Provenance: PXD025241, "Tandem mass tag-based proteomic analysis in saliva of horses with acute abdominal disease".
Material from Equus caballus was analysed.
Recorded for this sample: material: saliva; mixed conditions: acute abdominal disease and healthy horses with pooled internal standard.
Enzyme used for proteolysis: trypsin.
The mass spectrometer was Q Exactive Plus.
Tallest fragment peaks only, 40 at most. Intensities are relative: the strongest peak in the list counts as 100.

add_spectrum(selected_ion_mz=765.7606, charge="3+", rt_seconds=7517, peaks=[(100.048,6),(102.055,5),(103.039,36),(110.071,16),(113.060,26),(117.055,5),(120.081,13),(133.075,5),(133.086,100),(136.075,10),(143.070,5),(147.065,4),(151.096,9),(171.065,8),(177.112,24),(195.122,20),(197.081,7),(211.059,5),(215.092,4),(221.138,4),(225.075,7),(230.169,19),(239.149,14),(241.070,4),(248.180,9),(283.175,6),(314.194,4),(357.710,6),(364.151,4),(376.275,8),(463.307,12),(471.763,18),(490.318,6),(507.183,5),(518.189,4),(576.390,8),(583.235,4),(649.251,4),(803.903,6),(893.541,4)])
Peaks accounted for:
mz,ion
376.28,y1 +K[+229.1629]
463.31,y2 +S
576.39,y3 +I
490.32,b2 +[+229.1629]-FL
314.19,b3++ +H
357.71,b4++ +S
471.76,b6++ +LD
803.90,b12++
110.07,Imm-H
120.08,Imm-F
230.17,cleaved tag
ID: [+229.1629]-FLHSLDISSFDDLISK[+229.1629], 0.99
Calculated mass: 2294.2564 Da
Precursor error: +1.6 ppm
Backbone bonds with an ion: 8 of 15
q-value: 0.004
Precursor neutral mass: 2294.260 Da
Order not fixed by the main ion series: F1-L2, L5-D6, I7-D12